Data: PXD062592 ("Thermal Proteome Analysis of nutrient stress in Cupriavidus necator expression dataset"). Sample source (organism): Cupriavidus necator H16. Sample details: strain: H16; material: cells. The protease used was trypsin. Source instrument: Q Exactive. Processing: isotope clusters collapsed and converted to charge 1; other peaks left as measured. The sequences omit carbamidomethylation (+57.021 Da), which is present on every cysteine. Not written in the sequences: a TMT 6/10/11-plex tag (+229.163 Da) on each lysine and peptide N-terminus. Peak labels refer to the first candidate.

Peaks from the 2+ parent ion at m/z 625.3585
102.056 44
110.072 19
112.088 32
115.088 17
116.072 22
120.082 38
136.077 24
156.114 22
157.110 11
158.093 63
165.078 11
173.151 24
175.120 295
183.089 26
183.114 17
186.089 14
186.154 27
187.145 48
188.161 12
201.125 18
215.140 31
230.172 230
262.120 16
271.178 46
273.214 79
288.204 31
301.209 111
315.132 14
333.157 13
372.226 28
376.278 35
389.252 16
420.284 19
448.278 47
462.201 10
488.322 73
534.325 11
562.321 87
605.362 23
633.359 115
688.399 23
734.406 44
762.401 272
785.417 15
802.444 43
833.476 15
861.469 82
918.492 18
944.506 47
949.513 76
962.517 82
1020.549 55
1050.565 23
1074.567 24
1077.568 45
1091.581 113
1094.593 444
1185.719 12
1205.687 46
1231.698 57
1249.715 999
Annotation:
y1 +R	175.12
y2 +L	288.20
y3 +T	389.25
y4 +V	488.32
y6 +AE	688.40
y7 +N	802.44
y8 +F	949.51
b1 +A	301.21
b2 +F	448.28
b3 +N	562.32
b4 +A	633.36
b5 +E	762.40
b6 +V	861.47
b7 +T	962.52
y1-H2O	157.11
y1-NH3	158.09
y2-NH3	271.18
y3-NH3	372.23
y7-NH3	785.42
b7-H2O	944.51
a1	273.21
a2	420.28
a3	534.33
a4	605.36
a5	734.41
a6	833.48
precursor	1249.72
int. NAE	315.13
int. FNA	333.16
int. FNAE	462.20
immonium E	102.06
immonium R-NH3	112.09
immonium F	120.08
intact tag	230.17
Candidates, best first:
- AFNAEVTLR [99%]
Mods: only the fixed ones; Molecular formula: C53[13C]4H93N14[15N]O16; Monoisotopic mass: 1248.7029 Da; Precursor error: -0.4 ppm; Intensity explained: 72%; Protein match: Large ribosomal subunit protein uL15 (rplO, Q0K638); Residues: 72-80